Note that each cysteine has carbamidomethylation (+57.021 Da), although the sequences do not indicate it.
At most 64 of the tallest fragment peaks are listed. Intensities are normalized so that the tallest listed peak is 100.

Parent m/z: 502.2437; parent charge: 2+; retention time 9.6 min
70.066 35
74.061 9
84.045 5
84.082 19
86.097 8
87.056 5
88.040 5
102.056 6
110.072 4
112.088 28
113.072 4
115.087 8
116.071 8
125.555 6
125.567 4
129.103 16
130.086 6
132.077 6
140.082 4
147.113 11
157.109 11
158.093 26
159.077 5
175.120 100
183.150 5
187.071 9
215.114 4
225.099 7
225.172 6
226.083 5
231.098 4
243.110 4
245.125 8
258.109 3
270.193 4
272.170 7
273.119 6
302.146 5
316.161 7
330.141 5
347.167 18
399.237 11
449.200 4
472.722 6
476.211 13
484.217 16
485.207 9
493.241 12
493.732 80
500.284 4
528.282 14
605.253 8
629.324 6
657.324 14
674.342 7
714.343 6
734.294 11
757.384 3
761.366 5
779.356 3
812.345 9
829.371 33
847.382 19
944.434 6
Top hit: RLEEEGDR [near certain, 99%]
PTMs: none | Theoretical neutral mass: 1002.4730 Da | Backbone bonds with an ion: 7 of 7 | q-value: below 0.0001
Interpreted peaks:
ion	m/z
imm. E-H2O	84.045
imm. L/I	86.097
imm. D	88.040
imm. E	102.056
imm. R-NH3	112.088
y1-H2O	157.109
y1-NH3	158.093
int. EG-CO	159.077
y1	175.120
int. EG	187.071
b2	270.193
y2-NH3	273.119
y3-NH3	330.141
y3	347.167
b3	399.237
y4	476.211
prec-H2O(2+)	493.241
prec-NH3(2+)	493.732
a4	500.284
b4	528.282
y5	605.253
a5	629.324
b5	657.324
b6	714.343
y6	734.294
b7-NH3	812.345
b7	829.371
y7	847.382

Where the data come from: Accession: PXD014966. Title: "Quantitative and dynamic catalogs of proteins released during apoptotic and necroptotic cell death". The sample material stems from Homo sapiens. Urea denaturation and sonication, DTT reduction, iodoacetamide alkylation, LysC/trypsin overnight digestion, C18 StageTip cleanup; label-free LC-MS/MS on Orbitrap instruments. The sample: time: 7 h; method: label-free. Digested with trypsin. The data were collected using HCD fragmentation.